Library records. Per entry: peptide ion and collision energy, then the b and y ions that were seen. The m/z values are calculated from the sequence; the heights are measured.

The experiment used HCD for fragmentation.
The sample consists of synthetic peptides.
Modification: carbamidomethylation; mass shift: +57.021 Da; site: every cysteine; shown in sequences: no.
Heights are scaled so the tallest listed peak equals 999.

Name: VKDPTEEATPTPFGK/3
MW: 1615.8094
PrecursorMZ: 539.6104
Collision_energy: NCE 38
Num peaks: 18
147.113 60 y1
204.134 303 y2
224.631 20 y4(2+)
228.171 64 b2
323.682 112 y6(2+)
335.674 12 b6(2+)
343.198 103 b3
351.203 205 y3
400.195 10 b7(2+)
448.255 999 y4
541.298 29 b5
549.303 160 y5
646.356 398 y6
670.341 73 b6
747.404 86 y7
799.383 121 b7
818.441 33 y8
870.420 71 b8

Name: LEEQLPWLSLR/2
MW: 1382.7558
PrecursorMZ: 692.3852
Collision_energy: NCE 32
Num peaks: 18
175.119 39 y1
243.134 199 b2
288.203 18 y2
372.177 57 b3
375.235 81 y3
386.229 56 y6(2+)
442.771 9 y7(2+)
488.319 42 y4
500.235 109 b4
613.319 41 b5
674.398 49 y5
771.451 999 y6
884.535 167 y7
896.451 3 b7
1009.535 4 b8
1012.594 105 y8
1141.636 160 y9
1270.679 19 y10

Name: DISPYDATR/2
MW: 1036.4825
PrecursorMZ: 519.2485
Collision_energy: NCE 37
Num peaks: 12
175.119 230 y1
229.118 467 b2
276.167 50 y2
313.151 13 y5(2+)
316.150 57 b3
347.204 614 y3
361.677 447 y6(2+)
405.193 40 y7(2+)
462.231 530 y4
625.294 783 y5
722.347 999 y6
809.379 848 y7

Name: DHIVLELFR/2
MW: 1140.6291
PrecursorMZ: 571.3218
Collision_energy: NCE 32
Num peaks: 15
175.119 54 y1
253.093 999 b2
322.187 19 y2
366.177 340 b3
435.271 67 y3
465.246 68 b4
513.808 77 y8(2+)
564.314 92 y4
578.330 15 b5
677.398 248 y5
707.372 17 b6
776.466 647 y6
820.456 7 b7
889.551 448 y7
967.525 2 b8

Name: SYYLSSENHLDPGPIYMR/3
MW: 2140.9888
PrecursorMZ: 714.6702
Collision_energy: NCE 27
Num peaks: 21
175.119 67 y1
251.103 496 b2
340.183 29 y5(2+)
414.166 378 b3
417.221 105 y7(2+)
469.223 29 y3
527.250 27 b4
599.805 69 y10(2+)
614.282 25 b5
656.827 33 y11(2+)
679.360 20 y5
721.348 26 y12(2+)
736.381 65 y6
764.864 221 y13(2+)
808.380 860 y14(2+)
833.434 730 y7
864.922 696 y15(2+)
946.454 999 y16(2+)
948.461 147 y8
1061.545 96 y9
1309.570 25 b11

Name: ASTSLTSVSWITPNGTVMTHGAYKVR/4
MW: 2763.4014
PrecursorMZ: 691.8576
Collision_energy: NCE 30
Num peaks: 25
159.076 49 b2
175.119 87 y1
347.156 13 b4
402.282 18 y3
415.735 14 y7(2+)
460.240 21 b5
510.933 246 y14(3+)
531.779 17 y9(2+)
544.616 73 y15(3+)
561.288 20 b6
565.346 17 y4
581.313 17 y10(2+)
631.837 23 y11(2+)
660.348 137 y12(2+)
693.404 115 y6
717.370 177 y13(2+)
765.896 999 y14(2+)
816.420 589 y15(2+)
830.463 108 y7
834.420 22 b9
872.962 140 y16(2+)
931.511 107 y8
1009.517 44 y18(2+)
1062.551 92 y9
1161.620 57 y10

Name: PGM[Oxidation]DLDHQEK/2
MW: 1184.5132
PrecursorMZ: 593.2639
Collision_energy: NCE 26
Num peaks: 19
147.113 258 y1
155.081 99 b2
276.155 288 y2
302.117 123 b3
404.214 238 y3
417.144 439 b4
516.227 525 y8(2+)
520.211 597 b9(2+)
530.228 91 b5
541.273 999 y4
544.737 755 y9(2+)
645.255 785 b6
656.300 283 y5
769.384 309 y6
782.314 135 b7
884.411 315 y7
910.372 295 b8
1039.415 350 b9
1088.468 344 y9